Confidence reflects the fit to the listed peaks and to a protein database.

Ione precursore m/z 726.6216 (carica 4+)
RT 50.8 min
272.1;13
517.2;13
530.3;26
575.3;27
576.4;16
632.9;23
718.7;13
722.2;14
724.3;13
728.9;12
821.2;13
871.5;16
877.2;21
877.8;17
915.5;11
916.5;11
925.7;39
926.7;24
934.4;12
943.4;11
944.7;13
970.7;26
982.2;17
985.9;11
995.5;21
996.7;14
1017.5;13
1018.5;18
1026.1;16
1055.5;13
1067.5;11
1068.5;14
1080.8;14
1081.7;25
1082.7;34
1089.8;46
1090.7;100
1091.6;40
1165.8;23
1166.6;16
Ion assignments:
877.2  y17²⁺
575.3  z6
915.5  z10
982.2  z19²⁺
1017.5  z20²⁺ +A
530.3  c5
724.3  c7 +HG
871.5  c8 +F
1055.5  c10 +AL
821.2  c15²⁺
995.5  c18²⁺ +HPD
1165.8  c22²⁺
722.2  precursor-H2O⁴⁺
Top candidate: QLAAEHGFALIPPYDHPDVIAGQGTSAK (probable, 90%)
Chemical formula: C131H199N35O40 | Calculated mass: 2902.4614 Da | Explained intensity: 28% | Bonds covered: 9 of 27 | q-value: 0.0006 | From protein: L-threo-3-hydroxyaspartate ammonia-lyase (SRY1, P36007) | Organism: Saccharomyces cerevisiae | Order not fixed by the main ion series: Q1-E5, H6-G7, P12-D15, H16-D18, V19-G22, Q23-K28

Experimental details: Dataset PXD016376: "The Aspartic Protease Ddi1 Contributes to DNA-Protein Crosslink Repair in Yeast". This one is from Saccharomyces cerevisiae. The sample: material: chromatin fraction. Protein cleavage by trypsin. Mass spectrometer: Orbitrap Fusion. Fragmentation method: EThcD. Fragment masses are of low resolution, good to about 0.5 m/z.